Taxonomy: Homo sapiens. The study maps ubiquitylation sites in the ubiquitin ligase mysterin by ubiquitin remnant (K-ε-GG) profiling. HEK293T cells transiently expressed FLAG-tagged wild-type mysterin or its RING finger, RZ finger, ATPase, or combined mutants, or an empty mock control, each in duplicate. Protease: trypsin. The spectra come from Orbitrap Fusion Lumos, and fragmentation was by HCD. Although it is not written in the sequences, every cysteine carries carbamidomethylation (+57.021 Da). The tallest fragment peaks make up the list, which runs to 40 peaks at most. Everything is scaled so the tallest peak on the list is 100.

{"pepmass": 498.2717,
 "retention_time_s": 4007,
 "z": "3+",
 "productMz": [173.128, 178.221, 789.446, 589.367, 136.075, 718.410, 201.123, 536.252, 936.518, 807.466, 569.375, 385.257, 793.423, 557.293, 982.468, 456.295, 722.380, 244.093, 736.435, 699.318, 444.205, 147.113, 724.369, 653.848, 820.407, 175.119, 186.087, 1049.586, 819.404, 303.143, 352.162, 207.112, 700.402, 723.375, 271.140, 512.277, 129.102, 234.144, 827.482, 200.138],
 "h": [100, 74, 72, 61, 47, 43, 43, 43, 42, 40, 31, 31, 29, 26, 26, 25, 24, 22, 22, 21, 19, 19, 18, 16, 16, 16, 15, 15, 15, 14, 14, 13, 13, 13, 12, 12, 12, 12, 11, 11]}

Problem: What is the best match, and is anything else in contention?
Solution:
* SLENIFAESK(+114.04)IK | 99%

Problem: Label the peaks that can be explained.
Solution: 129.102 = y1-H2O; 147.113 = y1; 173.128 = a2; 201.123 = b2; 244.093 = int. EN; 444.205 = b4; 557.293 = b5; 589.367 = y4; 700.402 = y5-H2O; 718.410 = y5; 789.446 = y6; 936.518 = y7

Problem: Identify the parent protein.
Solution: Kinesin-like protein KIF14 (KIF14, Q15058), residues 1466 to 1477.

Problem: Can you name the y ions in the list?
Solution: y1, y4, y5, y6 and y7.

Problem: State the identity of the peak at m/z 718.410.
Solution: m/z 718.410 is assigned as y5, that is, the last 5 residues (ESKIK), charge 1+.

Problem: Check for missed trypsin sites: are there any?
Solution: No missed sites.